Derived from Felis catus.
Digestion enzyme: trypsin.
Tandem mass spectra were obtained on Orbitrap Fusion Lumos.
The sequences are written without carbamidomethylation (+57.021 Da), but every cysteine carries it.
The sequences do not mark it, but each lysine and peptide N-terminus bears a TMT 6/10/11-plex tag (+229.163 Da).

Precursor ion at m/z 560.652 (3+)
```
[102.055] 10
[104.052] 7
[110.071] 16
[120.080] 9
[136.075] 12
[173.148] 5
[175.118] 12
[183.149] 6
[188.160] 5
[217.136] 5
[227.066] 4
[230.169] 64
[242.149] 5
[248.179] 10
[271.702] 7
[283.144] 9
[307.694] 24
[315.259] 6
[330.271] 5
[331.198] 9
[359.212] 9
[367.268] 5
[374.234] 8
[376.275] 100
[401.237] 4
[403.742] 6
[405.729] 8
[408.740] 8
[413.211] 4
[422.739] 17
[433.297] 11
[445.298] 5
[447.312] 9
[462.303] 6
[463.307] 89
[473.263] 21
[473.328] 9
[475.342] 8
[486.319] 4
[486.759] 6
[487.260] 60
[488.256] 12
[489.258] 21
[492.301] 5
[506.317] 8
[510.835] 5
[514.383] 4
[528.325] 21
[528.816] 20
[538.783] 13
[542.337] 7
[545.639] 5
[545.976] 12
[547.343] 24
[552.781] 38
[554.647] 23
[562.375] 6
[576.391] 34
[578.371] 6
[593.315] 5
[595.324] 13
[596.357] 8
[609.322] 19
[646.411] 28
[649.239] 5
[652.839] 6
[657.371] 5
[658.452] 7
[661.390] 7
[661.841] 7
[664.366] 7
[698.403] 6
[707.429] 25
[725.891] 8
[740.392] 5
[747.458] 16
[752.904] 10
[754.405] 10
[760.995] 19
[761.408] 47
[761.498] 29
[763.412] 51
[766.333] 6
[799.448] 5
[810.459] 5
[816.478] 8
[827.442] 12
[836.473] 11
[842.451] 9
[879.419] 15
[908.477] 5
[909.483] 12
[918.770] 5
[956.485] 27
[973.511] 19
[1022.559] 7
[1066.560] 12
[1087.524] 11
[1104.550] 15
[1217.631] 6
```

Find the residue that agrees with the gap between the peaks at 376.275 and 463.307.
Gap: 87.032 | Match: serine (S) | Residue mass: 87.032

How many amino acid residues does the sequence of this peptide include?
Its length is 10 residues.

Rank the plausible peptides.
1. LRDTEEMLSK (firm, 99%)

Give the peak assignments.
376.275 y1+
463.307 y2+
576.391 y3+
707.429 y4+
836.473 y5+
1066.560 y7+
307.694 b3++
422.739 b5++
973.511 b6+
487.260 b6++
1104.550 b7+
552.781 b7++
1217.631 b8+
609.322 b8++
652.839 b9++
445.298 y2-H2O+
698.403 b4-NH3+
827.442 b5-NH3+
956.485 b6-NH3+
1087.524 b7-NH3+
315.259 a1+
554.647 precursor-H2O+++
102.055 imm. E
104.052 imm. M
230.169 intact tag

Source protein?
Charged multivesicular body protein 4B (CHMP4B, A0ABI8A9Z4), residues 29 to 38.

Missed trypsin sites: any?
Count: 1. Location: after R2.

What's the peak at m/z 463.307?
The peak at m/z 463.307 is the ion y2+, which here means the last 2 residues (SK), charge 1+.

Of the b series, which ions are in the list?
b3, b5, b6, b7, b8 and b9.